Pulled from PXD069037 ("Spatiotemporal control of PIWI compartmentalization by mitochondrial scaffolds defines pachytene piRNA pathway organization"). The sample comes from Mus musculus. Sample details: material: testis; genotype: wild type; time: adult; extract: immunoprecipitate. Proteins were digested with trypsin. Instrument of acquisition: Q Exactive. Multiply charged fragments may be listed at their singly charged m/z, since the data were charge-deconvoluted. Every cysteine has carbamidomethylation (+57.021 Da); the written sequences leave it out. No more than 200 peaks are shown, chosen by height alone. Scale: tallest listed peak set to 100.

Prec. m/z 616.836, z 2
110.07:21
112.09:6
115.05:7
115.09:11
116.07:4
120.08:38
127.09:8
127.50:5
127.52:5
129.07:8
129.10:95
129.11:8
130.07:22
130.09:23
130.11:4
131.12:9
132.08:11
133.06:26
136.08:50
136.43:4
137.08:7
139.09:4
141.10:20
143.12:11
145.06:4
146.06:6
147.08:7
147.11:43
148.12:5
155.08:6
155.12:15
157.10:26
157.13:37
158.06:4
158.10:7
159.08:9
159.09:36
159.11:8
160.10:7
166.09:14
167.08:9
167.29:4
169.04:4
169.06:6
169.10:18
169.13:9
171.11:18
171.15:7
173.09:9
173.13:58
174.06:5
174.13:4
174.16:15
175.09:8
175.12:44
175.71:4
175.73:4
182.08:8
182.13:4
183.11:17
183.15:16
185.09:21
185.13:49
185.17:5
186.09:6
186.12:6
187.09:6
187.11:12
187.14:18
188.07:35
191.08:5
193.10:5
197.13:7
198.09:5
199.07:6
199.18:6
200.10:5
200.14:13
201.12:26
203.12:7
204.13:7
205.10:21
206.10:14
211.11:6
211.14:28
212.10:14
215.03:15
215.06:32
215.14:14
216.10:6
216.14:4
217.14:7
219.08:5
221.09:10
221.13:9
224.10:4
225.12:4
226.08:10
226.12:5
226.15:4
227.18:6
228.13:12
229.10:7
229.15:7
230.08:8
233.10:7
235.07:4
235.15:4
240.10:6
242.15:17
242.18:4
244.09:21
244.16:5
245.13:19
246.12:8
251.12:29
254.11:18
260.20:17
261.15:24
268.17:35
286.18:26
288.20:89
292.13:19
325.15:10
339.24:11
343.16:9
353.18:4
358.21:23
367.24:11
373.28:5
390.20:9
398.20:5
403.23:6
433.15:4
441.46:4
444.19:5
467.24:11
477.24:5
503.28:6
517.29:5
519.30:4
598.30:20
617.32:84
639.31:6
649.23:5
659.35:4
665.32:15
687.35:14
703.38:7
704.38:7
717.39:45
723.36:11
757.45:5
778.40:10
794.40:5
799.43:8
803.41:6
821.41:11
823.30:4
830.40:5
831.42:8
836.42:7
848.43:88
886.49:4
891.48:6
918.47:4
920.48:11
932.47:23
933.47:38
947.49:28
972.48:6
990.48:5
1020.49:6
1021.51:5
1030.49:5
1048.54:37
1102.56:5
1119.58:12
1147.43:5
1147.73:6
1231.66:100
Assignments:
y1	175.12
y2	288.20
y3	403.23
y6	717.39
y7	848.43
y8	947.49
y9	1048.54
y10	1119.58
b2	185.13
b3	286.18
y10-NH3	1102.56
b3-H2O	268.17
b4-H2O	367.24
a2	157.13
immonium R-NH3	112.09
immonium R	129.11
Suggested sequence: IATVMTNVDLR
Match confidence: almost certain
Not ruled out: -
PTMs: none
Formula: C52H93N15O17S
Calculated monoisotopic mass: 1231.6595 Da
Share of listed intensity explained: 20%
Bonds covered: 8 of 10
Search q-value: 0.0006
Protein match: Protein FAM186A (FAM186A, Q9D9R9)
Location: 114-124
Order not fixed by the main ion series: T6-V8